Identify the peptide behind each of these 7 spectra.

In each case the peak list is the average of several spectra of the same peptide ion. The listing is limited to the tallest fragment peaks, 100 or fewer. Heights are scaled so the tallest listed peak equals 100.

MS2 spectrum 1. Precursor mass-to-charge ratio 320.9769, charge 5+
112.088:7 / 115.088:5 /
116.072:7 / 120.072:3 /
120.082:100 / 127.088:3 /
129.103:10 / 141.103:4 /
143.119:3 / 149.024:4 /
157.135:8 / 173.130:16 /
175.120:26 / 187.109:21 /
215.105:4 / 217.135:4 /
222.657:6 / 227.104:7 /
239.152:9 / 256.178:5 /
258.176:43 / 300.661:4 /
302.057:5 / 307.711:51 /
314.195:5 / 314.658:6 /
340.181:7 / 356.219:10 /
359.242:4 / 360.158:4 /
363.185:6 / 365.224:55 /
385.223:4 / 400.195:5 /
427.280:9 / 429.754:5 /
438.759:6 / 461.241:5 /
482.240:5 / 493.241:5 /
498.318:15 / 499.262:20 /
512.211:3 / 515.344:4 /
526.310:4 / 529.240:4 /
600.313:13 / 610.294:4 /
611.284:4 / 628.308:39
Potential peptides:
1) VRENEPFDVALRR, very high, 99%
Residues the ladder does not order: V1-R2, L11-R12
Peak annotations:
| m/z | ion |
|---|---|
| 175.120 | y1 |
| 222.657 | y3^2+ |
| 515.344 | y4 |
| 258.176 | y4^2+ |
| 307.711 | y5^2+ |
| 365.224 | y6^2+ |
| 438.759 | y7^2+ |
| 256.178 | b2 |
| 385.223 | b3 |
| 499.262 | b4 |
| 628.308 | b5 |
| 314.658 | b5^2+ |
| 363.185 | b6^2+ |
| 314.195 | y2-NH3 |
| 427.280 | y3-NH3 |
| 498.318 | y4-NH3 |
| 356.219 | y6-H2O^2+ |
| 429.754 | y7-H2O^2+ |
| 600.313 | y10-NH3^2+ |
| 239.152 | b2-NH3 |
| 120.082 | b2-NH3^2+ |
| 482.240 | b4-NH3 |
| 610.294 | b5-H2O |
| 611.284 | b5-NH3 |
| 187.109 | DV-CO internal |
| 215.105 | DV internal |
| 227.104 | EP internal |
| 360.158 | PFD internal |
| 400.195 | REN internal |
| 529.240 | RENE internal |
| 112.088 | R-NH3 immonium |

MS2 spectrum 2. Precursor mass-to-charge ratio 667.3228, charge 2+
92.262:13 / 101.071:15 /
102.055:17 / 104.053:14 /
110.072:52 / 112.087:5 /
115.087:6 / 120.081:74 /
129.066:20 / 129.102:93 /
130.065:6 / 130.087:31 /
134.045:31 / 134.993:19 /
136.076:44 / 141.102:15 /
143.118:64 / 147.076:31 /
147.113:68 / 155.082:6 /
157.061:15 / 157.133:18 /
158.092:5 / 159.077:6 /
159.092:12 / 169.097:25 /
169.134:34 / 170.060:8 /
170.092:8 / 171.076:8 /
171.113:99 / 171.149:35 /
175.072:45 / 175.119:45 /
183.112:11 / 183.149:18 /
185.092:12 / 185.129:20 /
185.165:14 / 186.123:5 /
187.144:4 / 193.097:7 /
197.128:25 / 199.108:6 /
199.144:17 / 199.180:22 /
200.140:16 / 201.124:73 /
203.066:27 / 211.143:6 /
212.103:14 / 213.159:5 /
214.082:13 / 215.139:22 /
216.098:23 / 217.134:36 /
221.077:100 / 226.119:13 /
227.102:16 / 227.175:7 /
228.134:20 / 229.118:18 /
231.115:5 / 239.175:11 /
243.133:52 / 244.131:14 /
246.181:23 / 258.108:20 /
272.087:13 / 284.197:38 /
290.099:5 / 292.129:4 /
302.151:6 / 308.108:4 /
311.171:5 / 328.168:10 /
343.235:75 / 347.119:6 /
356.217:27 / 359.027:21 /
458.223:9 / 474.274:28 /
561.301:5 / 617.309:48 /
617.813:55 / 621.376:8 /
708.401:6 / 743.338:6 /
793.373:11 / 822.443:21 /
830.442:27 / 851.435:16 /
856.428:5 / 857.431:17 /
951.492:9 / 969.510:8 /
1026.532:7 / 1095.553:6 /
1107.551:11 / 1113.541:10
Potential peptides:
1) VALLSHSNFGSSD, very high, 99%
Residues the ladder does not order: V1-A2, L4-H6
Peak annotations:
| m/z | ion |
|---|---|
| 134.045 | y1 |
| 221.077 | y2 |
| 308.108 | y3 |
| 171.113 | b2 |
| 284.197 | b3 |
| 621.376 | b6 |
| 708.401 | b7 |
| 822.443 | b8 |
| 969.510 | b9 |
| 1026.532 | b10 |
| 203.066 | y2-H2O |
| 290.099 | y3-H2O |
| 347.119 | y4-H2O |
| 951.492 | b9-H2O |
| 1095.553 | b11-H2O |
| 143.118 | a2 |
| 292.129 | FGS internal |
| 110.072 | H immonium |
| 120.081 | F immonium |

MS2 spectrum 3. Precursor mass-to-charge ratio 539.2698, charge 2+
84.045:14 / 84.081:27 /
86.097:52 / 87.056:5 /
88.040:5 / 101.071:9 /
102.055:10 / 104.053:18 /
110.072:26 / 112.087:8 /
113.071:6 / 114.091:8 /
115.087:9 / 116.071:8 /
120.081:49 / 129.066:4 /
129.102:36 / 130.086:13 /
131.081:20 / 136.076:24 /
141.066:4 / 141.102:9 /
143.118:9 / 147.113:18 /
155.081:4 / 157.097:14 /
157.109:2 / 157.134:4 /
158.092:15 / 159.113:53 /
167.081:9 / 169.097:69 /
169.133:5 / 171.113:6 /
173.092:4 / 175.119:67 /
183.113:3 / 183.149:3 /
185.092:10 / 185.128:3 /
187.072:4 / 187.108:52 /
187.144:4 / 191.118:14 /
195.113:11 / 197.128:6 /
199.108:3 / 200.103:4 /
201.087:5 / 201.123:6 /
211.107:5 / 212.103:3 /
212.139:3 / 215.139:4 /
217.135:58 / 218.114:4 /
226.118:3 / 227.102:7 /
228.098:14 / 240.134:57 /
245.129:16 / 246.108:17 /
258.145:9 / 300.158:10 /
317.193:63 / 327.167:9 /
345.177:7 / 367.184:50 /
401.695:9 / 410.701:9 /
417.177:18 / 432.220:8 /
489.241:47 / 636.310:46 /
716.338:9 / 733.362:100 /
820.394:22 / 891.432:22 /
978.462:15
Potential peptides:
1) VSASPFGDAAR, very high, 99%
Residues the ladder does not order: none
Peak annotations:
| m/z | ion |
|---|---|
| 175.119 | y1 |
| 317.193 | y3 |
| 432.220 | y4 |
| 489.241 | y5 |
| 636.310 | y6 |
| 733.362 | y7 |
| 367.184 | y7^2+ |
| 820.394 | y8 |
| 410.701 | y8^2+ |
| 891.432 | y9 |
| 978.462 | y10 |
| 187.108 | b2 |
| 258.145 | b3 |
| 345.177 | b4 |
| 157.109 | y1-H2O |
| 158.092 | y1-NH3 |
| 716.338 | y7-NH3 |
| 401.695 | y8-H2O^2+ |
| 169.097 | b2-H2O |
| 240.134 | b3-H2O |
| 327.167 | b4-H2O |
| 159.113 | a2 |
| 157.097 | SP-CO internal |
| 167.081 | SP-H2O internal |
| 185.092 | SP internal |
| 187.072 | DA internal |
| 217.135 | PF-CO internal |
| 228.098 | SAS-H2O internal |
| 245.129 | PF internal |
| 246.108 | SAS internal |
| 417.177 | PFGD internal |
| 88.040 | D immonium |
| 112.087 | R-NH3 immonium |
| 120.081 | F immonium |

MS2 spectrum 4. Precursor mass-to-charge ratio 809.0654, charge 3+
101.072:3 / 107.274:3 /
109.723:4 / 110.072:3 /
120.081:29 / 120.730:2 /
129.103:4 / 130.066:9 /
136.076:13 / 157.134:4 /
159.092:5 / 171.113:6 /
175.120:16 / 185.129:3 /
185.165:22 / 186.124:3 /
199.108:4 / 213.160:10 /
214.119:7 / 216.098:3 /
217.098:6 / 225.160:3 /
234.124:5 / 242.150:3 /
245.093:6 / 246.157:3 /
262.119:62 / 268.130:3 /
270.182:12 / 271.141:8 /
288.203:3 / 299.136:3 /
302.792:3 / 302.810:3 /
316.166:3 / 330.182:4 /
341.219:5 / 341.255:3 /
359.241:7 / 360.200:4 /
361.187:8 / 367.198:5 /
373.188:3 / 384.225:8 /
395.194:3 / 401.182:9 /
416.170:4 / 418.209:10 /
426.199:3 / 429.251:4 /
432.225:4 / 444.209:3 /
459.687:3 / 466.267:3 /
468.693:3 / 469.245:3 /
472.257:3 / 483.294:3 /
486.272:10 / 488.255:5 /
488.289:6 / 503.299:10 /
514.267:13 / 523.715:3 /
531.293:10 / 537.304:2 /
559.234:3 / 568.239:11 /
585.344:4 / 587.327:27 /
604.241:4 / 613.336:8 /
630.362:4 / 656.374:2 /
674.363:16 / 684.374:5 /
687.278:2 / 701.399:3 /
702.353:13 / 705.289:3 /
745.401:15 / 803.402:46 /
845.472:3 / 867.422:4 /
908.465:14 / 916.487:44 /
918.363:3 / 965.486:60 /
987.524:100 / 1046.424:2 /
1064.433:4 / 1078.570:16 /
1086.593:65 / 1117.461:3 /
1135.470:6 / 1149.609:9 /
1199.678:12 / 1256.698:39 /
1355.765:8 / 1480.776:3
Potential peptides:
1) VIPTSSAC[+57.0215]TSGSQAIGYAWEAIR, very high, 99%
Residues the ladder does not order: V1-I2, P3-Q13
Peak annotations:
| m/z | ion |
|---|---|
| 175.120 | y1 |
| 288.203 | y2 |
| 359.241 | y3 |
| 488.289 | y4 |
| 674.363 | y5 |
| 745.401 | y6 |
| 908.465 | y7 |
| 965.486 | y8 |
| 1078.570 | y9 |
| 1149.609 | y10 |
| 213.160 | b2 |
| 702.353 | y13-H2O^2+ |
| 185.165 | a2 |
| 242.150 | AIG internal |
| 444.209 | PTSSA internal |
| 604.241 | PTSSAC[+57.0215] internal |
| 101.072 | Q immonium |
| 136.076 | Y immonium |
| 159.092 | W immonium |

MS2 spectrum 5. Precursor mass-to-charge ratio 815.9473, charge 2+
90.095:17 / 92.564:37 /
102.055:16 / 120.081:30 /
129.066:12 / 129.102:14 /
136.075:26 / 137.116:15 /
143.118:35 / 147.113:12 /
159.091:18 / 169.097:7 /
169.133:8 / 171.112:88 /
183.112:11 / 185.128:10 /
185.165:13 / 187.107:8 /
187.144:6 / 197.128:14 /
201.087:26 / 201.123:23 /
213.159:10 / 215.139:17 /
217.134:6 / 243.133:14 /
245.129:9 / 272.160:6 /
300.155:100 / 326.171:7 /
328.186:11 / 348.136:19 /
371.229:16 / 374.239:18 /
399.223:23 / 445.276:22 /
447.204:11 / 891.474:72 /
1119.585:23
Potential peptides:
1) VAEVIDIPFCVAGGIK, very high, 99%
Residues the ladder does not order: V1-A2, D6-I7, P8-V11, G13-I15
Peak annotations:
| m/z | ion |
|---|---|
| 147.113 | y1 |
| 374.239 | y4 |
| 445.276 | y5 |
| 891.474 | y9 |
| 1119.585 | y11 |
| 171.112 | b2 |
| 300.155 | b3 |
| 399.223 | b4 |
| 129.102 | y1-H2O |
| 143.118 | a2 |
| 272.160 | a3 |
| 371.229 | a4 |
| 129.066 | AG internal |
| 185.165 | VI-CO internal |
| 201.087 | AE internal |
| 213.159 | VI internal |
| 217.134 | PF-CO internal |
| 245.129 | PF internal |
| 326.171 | DIP internal |
| 328.186 | VID internal |
| 348.136 | PFC internal |
| 447.204 | PFCV internal |
| 102.055 | E immonium |
| 120.081 | F immonium |

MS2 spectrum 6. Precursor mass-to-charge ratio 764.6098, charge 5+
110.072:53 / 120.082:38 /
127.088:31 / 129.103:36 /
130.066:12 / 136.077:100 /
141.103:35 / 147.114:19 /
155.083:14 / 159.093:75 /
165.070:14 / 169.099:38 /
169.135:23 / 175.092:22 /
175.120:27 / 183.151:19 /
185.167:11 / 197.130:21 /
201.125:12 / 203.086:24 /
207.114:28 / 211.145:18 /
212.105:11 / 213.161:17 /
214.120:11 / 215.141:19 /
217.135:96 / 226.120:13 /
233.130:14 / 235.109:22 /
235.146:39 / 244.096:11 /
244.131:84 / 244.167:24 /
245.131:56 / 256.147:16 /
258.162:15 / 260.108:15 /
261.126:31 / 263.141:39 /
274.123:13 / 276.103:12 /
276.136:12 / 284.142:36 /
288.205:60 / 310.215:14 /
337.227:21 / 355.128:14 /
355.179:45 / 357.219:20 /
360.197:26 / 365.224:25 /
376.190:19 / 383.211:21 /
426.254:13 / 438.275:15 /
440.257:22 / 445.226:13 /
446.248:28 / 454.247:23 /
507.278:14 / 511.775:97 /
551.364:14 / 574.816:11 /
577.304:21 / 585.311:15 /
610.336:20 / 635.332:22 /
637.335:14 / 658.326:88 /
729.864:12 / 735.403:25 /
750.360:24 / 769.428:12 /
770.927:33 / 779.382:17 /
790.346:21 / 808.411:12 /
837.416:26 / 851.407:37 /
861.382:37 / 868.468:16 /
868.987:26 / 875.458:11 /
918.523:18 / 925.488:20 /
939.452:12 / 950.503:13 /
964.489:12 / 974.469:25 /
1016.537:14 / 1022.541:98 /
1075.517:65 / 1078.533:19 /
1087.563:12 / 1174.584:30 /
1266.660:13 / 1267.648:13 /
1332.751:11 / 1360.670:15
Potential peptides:
1) VRNHLTGEIQALHAPVVVNAAGIWGQHIAEYADLR, high, 90%
Residues the ladder does not order: V1-H4, L5-E8, I9-Q10, P15-V16, V18-I23, W24-Q26, A29-E30, Y31-D33
Peak annotations:
| m/z | ion |
|---|---|
| 175.120 | y1 |
| 288.205 | y2 |
| 637.335 | y5 |
| 837.416 | y7 |
| 950.503 | y8 |
| 1087.563 | y9 |
| 729.864 | y12^2+ |
| 507.278 | b4 |
| 454.247 | b8^2+ |
| 574.816 | b10^2+ |
| 610.336 | b11^2+ |
| 1332.751 | b12 |
| 735.403 | b13^2+ |
| 770.927 | b14^2+ |
| 868.987 | b16^2+ |
| 918.523 | b17^2+ |
| 120.082 | b2-NH3^2+ |
| 110.072 | H immonium |
| 136.077 | Y immonium |
| 159.093 | W immonium |

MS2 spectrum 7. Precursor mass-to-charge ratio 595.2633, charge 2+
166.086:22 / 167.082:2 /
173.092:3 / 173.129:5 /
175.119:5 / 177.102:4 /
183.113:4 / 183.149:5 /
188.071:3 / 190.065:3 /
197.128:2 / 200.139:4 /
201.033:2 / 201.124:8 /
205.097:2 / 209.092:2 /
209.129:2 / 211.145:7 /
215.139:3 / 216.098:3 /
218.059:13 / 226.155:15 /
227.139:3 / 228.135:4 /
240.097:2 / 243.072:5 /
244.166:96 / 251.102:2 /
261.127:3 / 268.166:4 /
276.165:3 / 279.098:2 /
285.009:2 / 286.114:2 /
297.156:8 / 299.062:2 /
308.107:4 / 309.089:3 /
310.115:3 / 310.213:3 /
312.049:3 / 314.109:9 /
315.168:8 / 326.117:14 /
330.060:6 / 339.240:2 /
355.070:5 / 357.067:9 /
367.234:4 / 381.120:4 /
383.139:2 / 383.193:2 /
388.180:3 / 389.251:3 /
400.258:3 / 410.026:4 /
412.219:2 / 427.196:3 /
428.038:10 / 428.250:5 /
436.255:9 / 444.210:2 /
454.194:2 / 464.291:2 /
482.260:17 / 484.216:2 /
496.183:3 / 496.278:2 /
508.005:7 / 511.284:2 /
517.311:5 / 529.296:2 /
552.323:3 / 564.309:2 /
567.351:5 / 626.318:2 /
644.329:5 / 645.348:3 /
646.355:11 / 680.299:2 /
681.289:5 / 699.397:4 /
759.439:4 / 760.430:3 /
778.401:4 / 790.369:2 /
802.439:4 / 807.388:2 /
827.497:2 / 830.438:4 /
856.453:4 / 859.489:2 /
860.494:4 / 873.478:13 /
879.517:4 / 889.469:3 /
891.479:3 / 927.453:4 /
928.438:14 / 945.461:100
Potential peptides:
1) VTNLTDYGC[+57.0215]F, high, 90%
Residues the ladder does not order: V1-T2
Peak annotations:
| m/z | ion |
|---|---|
| 166.086 | y1 |
| 326.117 | y2 |
| 383.139 | y3 |
| 201.124 | b2 |
| 315.168 | b3 |
| 428.250 | b4 |
| 529.296 | b5 |
| 644.329 | b6 |
| 807.388 | b7 |
| 308.107 | y2-H2O |
| 183.113 | b2-H2O |
| 297.156 | b3-H2O |
| 511.284 | b5-H2O |
| 626.318 | b6-H2O |
| 790.369 | b7-NH3 |
| 173.129 | a2 |
| 400.258 | a4 |

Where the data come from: Source species: Escherichia coli. Acquired with HCD fragmentation.